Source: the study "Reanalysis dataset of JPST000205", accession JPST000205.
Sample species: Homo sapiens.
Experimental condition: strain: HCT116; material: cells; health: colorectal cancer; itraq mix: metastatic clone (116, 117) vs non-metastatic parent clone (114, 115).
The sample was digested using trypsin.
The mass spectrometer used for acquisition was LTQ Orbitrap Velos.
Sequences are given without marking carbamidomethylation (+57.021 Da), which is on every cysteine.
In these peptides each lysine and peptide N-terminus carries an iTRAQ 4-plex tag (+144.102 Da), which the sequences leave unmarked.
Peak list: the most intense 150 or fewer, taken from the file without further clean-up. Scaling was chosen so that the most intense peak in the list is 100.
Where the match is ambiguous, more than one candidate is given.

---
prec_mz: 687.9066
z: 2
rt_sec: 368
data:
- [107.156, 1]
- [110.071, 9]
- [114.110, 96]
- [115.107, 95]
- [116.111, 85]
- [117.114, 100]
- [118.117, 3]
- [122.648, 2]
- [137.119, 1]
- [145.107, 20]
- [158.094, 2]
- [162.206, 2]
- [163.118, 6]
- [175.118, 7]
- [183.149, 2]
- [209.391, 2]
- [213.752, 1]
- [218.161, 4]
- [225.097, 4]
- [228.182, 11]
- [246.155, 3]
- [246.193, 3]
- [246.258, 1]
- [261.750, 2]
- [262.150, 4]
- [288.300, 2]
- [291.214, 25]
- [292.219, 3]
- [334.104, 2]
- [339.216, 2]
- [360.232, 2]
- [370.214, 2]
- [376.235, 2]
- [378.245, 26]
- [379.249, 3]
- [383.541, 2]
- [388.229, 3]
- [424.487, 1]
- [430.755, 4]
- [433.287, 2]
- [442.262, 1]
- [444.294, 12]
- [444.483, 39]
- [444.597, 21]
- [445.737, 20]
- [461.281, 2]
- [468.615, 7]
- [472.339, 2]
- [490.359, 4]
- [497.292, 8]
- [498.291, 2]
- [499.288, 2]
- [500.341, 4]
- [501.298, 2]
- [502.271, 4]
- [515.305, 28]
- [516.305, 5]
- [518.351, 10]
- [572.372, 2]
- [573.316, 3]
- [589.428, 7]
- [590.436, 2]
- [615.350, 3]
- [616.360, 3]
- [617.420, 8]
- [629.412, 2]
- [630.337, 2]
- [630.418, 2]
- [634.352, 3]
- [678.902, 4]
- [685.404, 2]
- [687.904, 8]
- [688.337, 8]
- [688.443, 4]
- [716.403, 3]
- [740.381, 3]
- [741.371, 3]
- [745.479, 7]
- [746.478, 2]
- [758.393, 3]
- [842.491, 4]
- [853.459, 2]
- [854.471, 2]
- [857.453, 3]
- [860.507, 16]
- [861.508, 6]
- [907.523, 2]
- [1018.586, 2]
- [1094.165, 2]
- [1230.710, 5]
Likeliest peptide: TKVQDHSK (99%)
Calculated monoisotopic mass: 1373.7992 Da | Precursor mass error: -0.4 ppm | Cleavages seen: 7 of 7 | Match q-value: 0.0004 | Protein: Nuclear mitotic apparatus protein 1 (NUMA1, Q14980) | Location: 1197-1204 | Taxon: Homo sapiens | Neutral mass: 1373.799 Da | Order not shown by the fragments: none
Peaks accounted for: [(117.114, "reporter ion"), (114.110, "reporter ion"), (115.107, "reporter ion"), (116.111, "reporter ion"), (515.305, "y3"), (378.245, "y2"), (291.214, "y1"), (145.107, "cleaved tag"), (860.507, "b5"), (518.351, "b2"), (110.071, "imm H"), (617.420, "b3"), (497.292, "y3-H2O"), (687.904, "precursor 2+"), (745.479, "b4"), (589.428, "a3"), (861.508, "b5 iso1"), (516.305, "y3 iso1"), (500.341, "b2-H2O"), (225.097, "internal HS"), (430.755, "b5 2+"), (678.902, "precursor-H2O 2+"), (218.161, "a1"), (490.359, "a2"), (842.491, "b5-H2O"), (379.249, "y2 iso1"), (741.371, "y5-NH3"), (758.393, "y5"), (857.453, "y6"), (292.219, "y1 iso1"), (740.381, "y5-H2O"), (615.350, "internal KVQD"), (118.117, "reporter ion iso1"), (246.155, "b1"), (360.232, "y2-H2O"), (746.478, "b4 iso1"), (499.288, "b6 2+"), (630.337, "y4"), (590.436, "a3 iso1"), (498.291, "y3-H2O iso1")]